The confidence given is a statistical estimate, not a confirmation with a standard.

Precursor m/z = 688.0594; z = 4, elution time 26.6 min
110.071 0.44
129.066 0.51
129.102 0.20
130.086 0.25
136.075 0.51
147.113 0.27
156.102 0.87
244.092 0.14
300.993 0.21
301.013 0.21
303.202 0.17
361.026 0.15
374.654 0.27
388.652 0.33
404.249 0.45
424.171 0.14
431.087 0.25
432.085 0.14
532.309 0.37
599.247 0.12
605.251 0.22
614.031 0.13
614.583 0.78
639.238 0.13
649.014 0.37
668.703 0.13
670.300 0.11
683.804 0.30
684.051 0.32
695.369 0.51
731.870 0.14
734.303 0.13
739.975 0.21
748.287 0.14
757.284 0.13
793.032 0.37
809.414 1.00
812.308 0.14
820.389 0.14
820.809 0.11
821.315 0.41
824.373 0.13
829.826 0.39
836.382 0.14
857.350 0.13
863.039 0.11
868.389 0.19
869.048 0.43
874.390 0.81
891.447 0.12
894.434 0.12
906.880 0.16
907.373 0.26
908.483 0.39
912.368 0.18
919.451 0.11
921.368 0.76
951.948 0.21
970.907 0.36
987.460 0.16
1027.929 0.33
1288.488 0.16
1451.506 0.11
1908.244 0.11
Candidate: GADEHEHADYYHSEK(+72.02)VNYQTGVK (0.90)
Mods: lactylation on K15 | Calculated mass: 2748.2052 Da | Precursor mass error: +1.2 ppm | Matched intensity: 64% | Backbone bonds with an ion: 16 of 22 | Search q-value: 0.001 | Stretches of unproven order: G1-A2, H5-E6, H12-E14, G21-V22
Assigned peaks: 147.113 y1; 303.202 y3; 404.249 y4; 532.309 y5; 695.369 y6; 809.414 y7; 908.483 y8; 894.434 y14 2+; 951.948 y15 2+; 987.460 y16 2+; 793.032 y19 3+; 874.390 y21 3+; 129.066 b2; 244.092 b3; 639.238 b6; 388.652 b7 2+; 424.171 b8 2+; 1288.488 b11; 821.315 b14 2+; 921.368 b15 2+; 614.583 b15 3+; 970.907 b16 2+; 1027.929 b17 2+; 739.975 b18 3+; 129.102 y1-H2O; 130.086 y1-NH3; 812.308 b14-H2O 2+; 912.368 b15-H2O 2+; 683.804 parent-NH3 4+; 110.071 immonium H; 136.075 immonium Y; 684.051 parent-NH3 4+ iso1

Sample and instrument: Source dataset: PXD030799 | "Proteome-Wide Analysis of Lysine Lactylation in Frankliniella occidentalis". Sample organism: Frankliniella sp. BIOUG14947-G11. Survey of lysine lactylation across the proteome of the western flower thrips, a vector of plant viruses. Whole thrips proteins were digested and lactylated peptides were enriched with an anti-lactyllysine antibody; there are no experimental groups. Recorded for this sample: material: whole insect; extract: anti-lactyllysine immunoaffinity enrichment. Protease for the digest: trypsin. Spectra from Q Exactive HF, fragmentation method HCD.